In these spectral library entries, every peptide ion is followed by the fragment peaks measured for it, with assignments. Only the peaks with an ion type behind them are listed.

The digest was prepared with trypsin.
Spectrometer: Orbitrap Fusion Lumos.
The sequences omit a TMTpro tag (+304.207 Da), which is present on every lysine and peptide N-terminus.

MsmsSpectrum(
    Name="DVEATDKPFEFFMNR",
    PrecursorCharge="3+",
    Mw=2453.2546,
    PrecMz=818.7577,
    mz=np.array([175.118, 272.135, 289.161, 305.214, 374.170, 420.203, 420.240, 491.313, 519.308, 567.268, 620.356, 648.352, 684.386, 714.336, 719.389, 760.403, 813.087, 843.375, 870.965, 871.469, 903.957, 935.461, 944.501, 968.480, 968.986, 990.445, 1018.013, 1070.469, 1087.499, 1519.791]),
    relInt=np.array([0.31, 0.15, 0.10, 0.24, 0.13, 0.10, 0.75, 0.09, 0.23, 0.22, 0.10, 0.56, 0.80, 0.57, 0.26, 1.00, 0.23, 0.14, 0.21, 0.33, 0.12, 0.77, 0.19, 0.11, 0.17, 0.11, 0.41, 0.09, 0.85, 0.12]),
    ion=["y1", "y2-NH3", "y2", "whole tag", "internal-PFE", "y3", "b1", "a2", "b2", "y4", "a3", "b3", "b7²⁺", "y5", "b4", "y9²⁺", "p-NH3³⁺", "y6", "b10²⁺", "b10²⁺ isotope", "y12²⁺", "b6", "b11²⁺", "y13²⁺", "y13²⁺ isotope", "y7", "y14²⁺", "y8-NH3", "y8", "y9"]
)
Match confidence: near certain, 99%

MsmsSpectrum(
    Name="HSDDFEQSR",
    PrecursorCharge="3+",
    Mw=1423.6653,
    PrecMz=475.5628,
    mz=np.array([110.071, 120.081, 175.119, 203.066, 221.640, 245.124, 256.151, 262.151, 265.156, 305.214, 313.665, 318.093, 322.670, 371.178, 372.200, 373.182, 380.183, 390.209, 414.279, 442.274, 453.718, 469.557, 501.241, 502.227, 509.234, 519.252, 529.307, 644.332, 648.309, 649.300, 666.320, 741.351, 759.360, 763.336, 764.323, 781.347, 878.367, 879.354, 896.373, 965.394, 983.406, 1035.470]),
    relInt=np.array([0.28, 0.20, 0.17, 0.08, 0.72, 0.09, 0.07, 0.15, 0.16, 0.28, 0.23, 0.13, 0.56, 0.33, 0.07, 0.14, 1.00, 0.57, 0.27, 0.52, 0.09, 0.10, 0.16, 0.04, 0.03, 0.64, 0.04, 0.08, 0.04, 0.04, 0.78, 0.04, 0.21, 0.05, 0.05, 0.54, 0.04, 0.02, 0.32, 0.11, 0.43, 0.03]),
    ion=["imm(H)", "imm(F)", "y1", "internal-SD", "b1²⁺", "y2-NH3", "b2-H2O²⁺", "y2", "b2²⁺", "whole tag", "b3-H2O²⁺", "internal-SDD", "b3²⁺", "b4-H2O²⁺", "y3-H2O", "y3-NH3", "b4²⁺", "y3", "a1", "b1", "b5²⁺", "p-H2O³⁺", "y4-H2O", "y4-NH3", "b6-H2O²⁺", "y4", "b2", "b3", "y5-H2O", "y5-NH3", "y5", "b4-H2O", "b4", "y6-H2O", "y6-NH3", "y6", "y7-H2O", "y7-NH3", "y7", "y8-H2O", "y8", "b6"]
)
Match confidence: near certain, 99%

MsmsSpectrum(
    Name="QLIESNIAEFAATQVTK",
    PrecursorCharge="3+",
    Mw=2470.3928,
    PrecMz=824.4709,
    mz=np.array([120.081, 201.087, 219.114, 348.156, 433.273, 451.319, 546.357, 552.369, 651.436, 659.438, 761.483, 779.497, 788.484, 857.505, 875.509, 880.544, 989.556, 1102.646, 1173.674, 1302.723]),
    relInt=np.array([0.12, 0.08, 0.07, 0.07, 0.12, 0.49, 0.27, 1.00, 0.48, 0.41, 0.07, 0.13, 0.33, 0.09, 0.15, 0.30, 0.56, 0.21, 0.11, 0.19]),
    ion=["imm(F)", "internal-AE", "internal-FA", "internal-AEF", "b1", "y1", "b2", "y2", "y3", "b3", "y4-H2O", "y4", "b4", "b5-H2O", "b5", "y5", "b6", "b7", "b8", "b9"]
)
Match confidence: near certain, 99%